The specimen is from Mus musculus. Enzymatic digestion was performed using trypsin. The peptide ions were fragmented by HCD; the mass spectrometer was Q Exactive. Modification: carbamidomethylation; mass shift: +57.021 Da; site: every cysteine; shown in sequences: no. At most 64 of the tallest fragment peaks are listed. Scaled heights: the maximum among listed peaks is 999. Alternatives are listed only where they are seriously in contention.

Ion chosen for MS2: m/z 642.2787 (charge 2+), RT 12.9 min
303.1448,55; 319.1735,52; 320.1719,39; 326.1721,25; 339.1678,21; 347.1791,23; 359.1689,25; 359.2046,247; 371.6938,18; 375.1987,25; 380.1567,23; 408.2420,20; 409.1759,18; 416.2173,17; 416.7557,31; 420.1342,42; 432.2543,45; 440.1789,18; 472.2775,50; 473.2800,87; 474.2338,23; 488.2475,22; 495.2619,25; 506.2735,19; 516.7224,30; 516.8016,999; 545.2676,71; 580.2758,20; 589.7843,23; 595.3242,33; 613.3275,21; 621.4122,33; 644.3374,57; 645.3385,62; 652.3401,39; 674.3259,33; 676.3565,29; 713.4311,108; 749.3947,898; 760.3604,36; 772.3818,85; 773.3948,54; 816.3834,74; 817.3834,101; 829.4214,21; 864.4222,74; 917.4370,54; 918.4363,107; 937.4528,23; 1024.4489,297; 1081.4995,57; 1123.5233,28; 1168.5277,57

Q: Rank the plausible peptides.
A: {"CVCDPGYIGSR": 0.99}

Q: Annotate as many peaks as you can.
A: 319.1735 (y3) | 375.1987 (y7(2+)) | 420.1342 (b3) | 432.2543 (y4) | 488.2475 (int PGYIG) | 595.3242 (y5) | 652.3401 (y6) | 749.3947 (y7) | 864.4222 (y8) | 1024.4489 (y9) | 1123.5233 (y10)

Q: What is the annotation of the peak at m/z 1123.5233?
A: m/z 1123.5233 is assigned as y10, that is, the last 10 residues (VCDPGYIGSR), charge 1+.

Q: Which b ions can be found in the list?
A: b3.

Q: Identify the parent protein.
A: Laminin subunit beta-1 (Lamb1, P02469), residues 944 to 954.